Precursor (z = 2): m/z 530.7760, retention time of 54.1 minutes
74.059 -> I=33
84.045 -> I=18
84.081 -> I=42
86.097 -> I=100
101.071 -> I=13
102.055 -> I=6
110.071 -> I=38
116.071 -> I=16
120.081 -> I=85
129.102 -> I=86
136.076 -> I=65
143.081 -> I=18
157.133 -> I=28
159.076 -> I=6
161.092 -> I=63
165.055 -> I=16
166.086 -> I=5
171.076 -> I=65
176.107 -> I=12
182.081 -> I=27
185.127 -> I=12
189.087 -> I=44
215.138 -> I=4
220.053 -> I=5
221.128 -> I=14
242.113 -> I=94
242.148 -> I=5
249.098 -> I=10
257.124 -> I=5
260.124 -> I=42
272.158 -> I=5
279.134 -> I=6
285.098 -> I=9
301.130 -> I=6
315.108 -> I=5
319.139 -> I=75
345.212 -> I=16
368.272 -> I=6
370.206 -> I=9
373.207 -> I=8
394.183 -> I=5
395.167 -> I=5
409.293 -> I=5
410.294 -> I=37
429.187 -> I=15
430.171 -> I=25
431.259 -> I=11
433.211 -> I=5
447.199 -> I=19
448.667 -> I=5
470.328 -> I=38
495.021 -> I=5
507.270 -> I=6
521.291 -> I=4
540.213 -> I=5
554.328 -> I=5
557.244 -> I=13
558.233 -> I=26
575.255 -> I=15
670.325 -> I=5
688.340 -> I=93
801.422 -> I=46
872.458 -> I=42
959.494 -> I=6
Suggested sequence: TSAILQQHY [very strong, 99%]
PTMs: none
Chemical formula: C47H73N13O15
Theoretical neutral mass: 1059.5349 Da
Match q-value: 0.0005
Source protein: Endonuclease III-like protein 1 (NTHL1, P78549)
Location: 184-192
Measured neutral mass: 1059.537 Da
Matched peaks: 86.097 (Imm-L/I) | 242.113 (b3-H2O) | 688.340 (y5) | 319.139 (y2) | 171.076 (b2-H2O) | 136.076 (Imm-Y) | 161.092 (a2) | 801.422 (y6) | 189.087 (b2) | 872.458 (y7) | 260.124 (b3) | 110.071 (Imm-H) | 74.059 (a1) | 157.133 (internal AI-CO) | 182.081 (y1) | 558.233 (y4-NH3) | 430.171 (y3-NH3) | 447.199 (y3) | 84.045 (Imm-Q-NH3) | 345.212 (a4) | 575.255 (y4) | 429.187 (y3-H2O) | 557.244 (y4-H2O) | 101.071 (Imm-Q) | 185.127 (internal AI) | 370.206 (internal LQQ) | 373.207 (b4) | 159.076 (internal SA) | 507.270 (internal LQQH) | 301.130 (y2-H2O) | 959.494 (y8) | 394.183 (internal QQH) | 272.158 (internal SAI) | 242.148 (internal LQ) | 257.124 (internal QQ)

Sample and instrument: The sample comes from Homo sapiens. Recorded for this sample: extract: MHC class I immunoprecipitated peptides. There was no protease digestion in this experiment. Data acquired on orbitrap.